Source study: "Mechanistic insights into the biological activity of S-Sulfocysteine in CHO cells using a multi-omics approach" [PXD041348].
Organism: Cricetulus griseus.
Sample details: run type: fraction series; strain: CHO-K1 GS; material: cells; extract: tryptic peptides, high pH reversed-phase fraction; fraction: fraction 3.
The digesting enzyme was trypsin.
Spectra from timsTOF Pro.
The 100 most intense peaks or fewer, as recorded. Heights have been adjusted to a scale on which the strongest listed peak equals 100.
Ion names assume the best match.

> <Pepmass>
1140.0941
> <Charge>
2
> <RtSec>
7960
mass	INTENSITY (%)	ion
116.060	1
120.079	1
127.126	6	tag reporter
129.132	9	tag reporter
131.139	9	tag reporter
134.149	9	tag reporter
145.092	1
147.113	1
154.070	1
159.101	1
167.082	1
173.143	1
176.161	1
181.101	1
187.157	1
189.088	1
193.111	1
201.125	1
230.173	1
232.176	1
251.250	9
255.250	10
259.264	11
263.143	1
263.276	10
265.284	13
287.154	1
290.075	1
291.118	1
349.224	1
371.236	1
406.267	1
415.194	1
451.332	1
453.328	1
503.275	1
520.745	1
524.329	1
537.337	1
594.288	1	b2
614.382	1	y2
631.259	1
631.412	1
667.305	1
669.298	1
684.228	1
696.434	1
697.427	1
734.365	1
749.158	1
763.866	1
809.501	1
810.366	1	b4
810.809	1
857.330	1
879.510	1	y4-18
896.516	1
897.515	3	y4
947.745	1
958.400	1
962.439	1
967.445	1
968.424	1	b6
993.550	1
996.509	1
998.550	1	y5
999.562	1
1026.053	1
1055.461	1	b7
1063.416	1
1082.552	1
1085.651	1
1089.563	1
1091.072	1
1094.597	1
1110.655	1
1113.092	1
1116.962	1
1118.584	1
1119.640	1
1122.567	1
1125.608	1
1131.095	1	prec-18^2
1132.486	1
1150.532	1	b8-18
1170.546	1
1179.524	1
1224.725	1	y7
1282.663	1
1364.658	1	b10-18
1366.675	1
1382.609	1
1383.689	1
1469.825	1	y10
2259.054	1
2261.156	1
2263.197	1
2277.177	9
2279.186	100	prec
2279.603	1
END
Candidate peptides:
* [+304.2071]-C[+57.0215]ETDGTSILTPWYK[+304.2071] | 60%
* none of these | 40%